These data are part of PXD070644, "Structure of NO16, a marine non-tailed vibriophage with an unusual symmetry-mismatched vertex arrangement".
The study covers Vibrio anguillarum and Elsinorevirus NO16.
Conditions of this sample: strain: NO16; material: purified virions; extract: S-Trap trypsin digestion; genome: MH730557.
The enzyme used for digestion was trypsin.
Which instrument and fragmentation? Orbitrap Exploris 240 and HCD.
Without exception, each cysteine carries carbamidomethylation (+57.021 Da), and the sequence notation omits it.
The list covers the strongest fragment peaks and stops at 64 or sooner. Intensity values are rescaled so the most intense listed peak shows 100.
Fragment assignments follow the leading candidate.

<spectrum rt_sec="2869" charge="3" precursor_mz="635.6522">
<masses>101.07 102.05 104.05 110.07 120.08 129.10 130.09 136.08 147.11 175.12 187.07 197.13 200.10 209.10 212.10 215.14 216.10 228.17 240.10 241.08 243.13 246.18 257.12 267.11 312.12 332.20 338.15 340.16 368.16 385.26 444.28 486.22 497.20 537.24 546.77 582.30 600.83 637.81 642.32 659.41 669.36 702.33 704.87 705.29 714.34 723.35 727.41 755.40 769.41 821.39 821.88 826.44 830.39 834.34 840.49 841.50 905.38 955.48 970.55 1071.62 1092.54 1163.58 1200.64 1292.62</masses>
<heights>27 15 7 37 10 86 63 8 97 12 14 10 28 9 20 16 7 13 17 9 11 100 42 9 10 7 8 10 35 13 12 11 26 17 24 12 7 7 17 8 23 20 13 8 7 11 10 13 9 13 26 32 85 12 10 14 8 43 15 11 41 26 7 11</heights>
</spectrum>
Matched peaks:
m/z 101.07: imm(Q)
m/z 102.05: imm(E)
m/z 110.07: imm(H)
m/z 129.10: y1-H2O
m/z 130.09: y1-NH3
m/z 147.11: y1
m/z 200.10: int(AQ)
m/z 209.10: int(AH)
m/z 212.10: a3
m/z 228.17: y2-H2O
m/z 240.10: b3
m/z 246.18: y2
m/z 257.12: int(GAQ)
m/z 267.11: int(HE)
m/z 338.15: int(EAH)
m/z 340.16: a4
m/z 368.16: b4
m/z 486.22: int(PSSVD)
m/z 497.20: b5
m/z 600.83: y11^2
m/z 669.36: y12^2
m/z 704.87: y13^2
m/z 705.29: b7
m/z 714.34: b14-H2O^2
m/z 723.35: b14^2
m/z 769.41: y14^2
m/z 821.39: b16-H2O^2
m/z 821.88: b16-NH3^2
m/z 830.39: b16^2
m/z 834.34: b8
m/z 905.38: b9
m/z 1071.62: y10
m/z 1200.64: y11
Proposed sequence: (-17.03)-QGAQEAHEAIRPSSVDVK
Match probability: 0.99
Theoretical neutral mass: 1903.9388 Da; Error: -2.1 ppm; Explained intensity: 66%; Bonds covered: 10 of 17; Species: Vibrio anguillarum; Precursor neutral mass: 1903.935 Da